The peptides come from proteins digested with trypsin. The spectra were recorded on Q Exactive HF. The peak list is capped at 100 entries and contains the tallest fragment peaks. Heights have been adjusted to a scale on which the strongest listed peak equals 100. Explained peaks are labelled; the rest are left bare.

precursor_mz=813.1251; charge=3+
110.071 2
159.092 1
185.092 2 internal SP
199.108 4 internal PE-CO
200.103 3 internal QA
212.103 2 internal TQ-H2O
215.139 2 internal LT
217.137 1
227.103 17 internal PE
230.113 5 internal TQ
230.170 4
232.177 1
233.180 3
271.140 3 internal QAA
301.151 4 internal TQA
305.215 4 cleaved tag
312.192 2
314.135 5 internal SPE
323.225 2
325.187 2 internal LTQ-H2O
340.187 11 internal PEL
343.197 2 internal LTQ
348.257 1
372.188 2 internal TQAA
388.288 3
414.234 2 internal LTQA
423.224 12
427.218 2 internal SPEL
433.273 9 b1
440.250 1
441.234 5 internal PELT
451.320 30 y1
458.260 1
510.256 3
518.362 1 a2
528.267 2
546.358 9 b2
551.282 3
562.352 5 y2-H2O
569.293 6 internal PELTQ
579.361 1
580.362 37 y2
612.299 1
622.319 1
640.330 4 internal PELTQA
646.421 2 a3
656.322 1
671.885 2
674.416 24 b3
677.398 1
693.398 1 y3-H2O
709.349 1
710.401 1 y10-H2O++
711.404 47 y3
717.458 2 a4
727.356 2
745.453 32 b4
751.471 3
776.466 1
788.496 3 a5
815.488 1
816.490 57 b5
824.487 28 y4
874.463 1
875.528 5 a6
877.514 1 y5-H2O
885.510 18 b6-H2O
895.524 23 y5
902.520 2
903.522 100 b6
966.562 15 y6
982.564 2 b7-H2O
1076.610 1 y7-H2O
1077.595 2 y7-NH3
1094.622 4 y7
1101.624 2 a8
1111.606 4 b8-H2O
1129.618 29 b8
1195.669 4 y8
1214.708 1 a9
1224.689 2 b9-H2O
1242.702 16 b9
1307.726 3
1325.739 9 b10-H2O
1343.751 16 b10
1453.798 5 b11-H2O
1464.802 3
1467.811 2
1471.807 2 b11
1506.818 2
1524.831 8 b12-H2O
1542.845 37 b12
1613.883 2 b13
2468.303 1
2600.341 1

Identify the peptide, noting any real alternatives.
[TMTpro]-QLQAASPELTQAALMEK[TMTpro]
Match probability: 99%